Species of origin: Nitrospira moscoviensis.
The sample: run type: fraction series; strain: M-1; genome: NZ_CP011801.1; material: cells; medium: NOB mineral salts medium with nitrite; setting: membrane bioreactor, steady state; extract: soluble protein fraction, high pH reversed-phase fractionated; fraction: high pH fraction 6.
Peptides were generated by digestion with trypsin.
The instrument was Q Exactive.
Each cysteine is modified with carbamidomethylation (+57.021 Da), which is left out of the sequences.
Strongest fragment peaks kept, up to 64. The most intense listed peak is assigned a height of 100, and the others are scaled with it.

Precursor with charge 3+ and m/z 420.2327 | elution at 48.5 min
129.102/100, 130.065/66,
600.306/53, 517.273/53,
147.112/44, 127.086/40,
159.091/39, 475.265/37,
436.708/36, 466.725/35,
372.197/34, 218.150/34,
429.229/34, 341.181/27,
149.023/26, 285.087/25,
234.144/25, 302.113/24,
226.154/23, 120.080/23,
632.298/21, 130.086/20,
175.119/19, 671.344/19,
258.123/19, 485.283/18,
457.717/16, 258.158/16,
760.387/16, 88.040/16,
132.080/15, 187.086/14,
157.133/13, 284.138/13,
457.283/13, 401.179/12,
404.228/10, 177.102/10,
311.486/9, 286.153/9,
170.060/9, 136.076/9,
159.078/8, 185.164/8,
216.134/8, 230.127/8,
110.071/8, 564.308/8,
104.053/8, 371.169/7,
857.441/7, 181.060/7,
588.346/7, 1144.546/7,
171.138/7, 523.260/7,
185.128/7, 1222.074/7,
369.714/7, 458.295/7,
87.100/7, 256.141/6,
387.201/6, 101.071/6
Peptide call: RGTGLDAIAWAK (prob. 0.99)
Modified residues: none
Elemental formula: C56H91N17O16
Calculated mass: 1257.6830 Da
Error: -5.3 ppm
Backbone bonds with an ion: 8 of 11
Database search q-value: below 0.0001
Protein match: Imidazole glycerol phosphate synthase subunit HisF (hisF, A0A0K2G8I8)
Location: 149-160
Species: Nitrospira moscoviensis
Neutral mass: 1257.676 Da
Order taken from the database: R1-G4
Assigned peaks:
88.040 immonium D
129.102 y1-H2O
130.086 y1-NH3
147.112 y1
159.091 immonium W
218.150 y2
372.197 b4
387.201 y3-NH3
404.228 y3
457.283 a5
475.265 y4
485.283 b5
588.346 y5
600.306 b6
671.344 b7